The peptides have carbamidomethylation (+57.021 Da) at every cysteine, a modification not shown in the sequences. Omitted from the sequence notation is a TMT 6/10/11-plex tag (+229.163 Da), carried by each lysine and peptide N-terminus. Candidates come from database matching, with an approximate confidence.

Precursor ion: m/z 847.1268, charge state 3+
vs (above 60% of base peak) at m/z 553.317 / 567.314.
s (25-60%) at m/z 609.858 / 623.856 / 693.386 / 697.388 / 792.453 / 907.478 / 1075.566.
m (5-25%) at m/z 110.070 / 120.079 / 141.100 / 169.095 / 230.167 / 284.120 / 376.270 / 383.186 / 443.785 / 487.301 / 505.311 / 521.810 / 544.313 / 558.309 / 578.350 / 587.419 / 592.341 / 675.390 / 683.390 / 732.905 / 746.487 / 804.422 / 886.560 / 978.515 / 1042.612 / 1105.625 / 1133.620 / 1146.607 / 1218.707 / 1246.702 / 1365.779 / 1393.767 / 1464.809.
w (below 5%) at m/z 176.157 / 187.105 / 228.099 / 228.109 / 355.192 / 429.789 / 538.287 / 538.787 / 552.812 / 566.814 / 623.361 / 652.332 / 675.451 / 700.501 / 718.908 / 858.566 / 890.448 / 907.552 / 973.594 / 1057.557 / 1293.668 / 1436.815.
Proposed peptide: KLGESCIFAPAN[Deamidated]VTSEK - firm, 99%
PTMs: deamidation on N12 | Calculated monoisotopic mass: 2538.3972 Da | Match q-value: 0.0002 | Protein match: 3-hydroxyacyl-CoA dehydrogenase type-2 (Hsd17b10, O08756) | Observed mass: 2538.359 Da | Order taken from the database: G3-E4
Peak labels: 120.079 is imm. F; 141.100 is int AP-CO; 169.095 is int AP; 230.167 is intact tag; 284.120 is int PAN[Deamidated]; 376.270 is y1; 383.186 is int PAN[Deamidated]V; 443.785 is b4++; 487.301 is b5++; 505.311 is y2; 538.287 is y8++; 538.787 is y8++ iso1; 558.309 is b6-H2O++; 567.314 is b6++; 587.419 is b1; 592.341 is y3; 623.856 is b7++; 693.386 is y4; 697.388 is b8++; 700.501 is b2; 732.905 is b9++; 792.453 is y5; 858.566 is a4; 886.560 is b4; 890.448 is y6-NH3; 907.478 is y6; 973.594 is b5; 978.515 is y7; 1057.557 is y8-H2O; 1075.566 is y8; 1105.625 is a6; 1133.620 is b6; 1146.607 is y9; 1218.707 is a7; 1246.702 is b7; 1293.668 is y10; 1365.779 is a8; 1393.767 is b8; 1436.815 is a9; 1464.809 is b9

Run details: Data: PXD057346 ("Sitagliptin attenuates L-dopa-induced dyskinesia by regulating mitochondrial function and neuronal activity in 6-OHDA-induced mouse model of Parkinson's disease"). Derived from Mus musculus. Experimental condition: run type: fraction series; material: striatum; mixed conditions: vehicle + L-dopa and sitagliptin + L-dopa; fraction: fraction 07. Digest: trypsin. Fragmentation was carried out by HCD, with Orbitrap Exploris 240 as the instrument.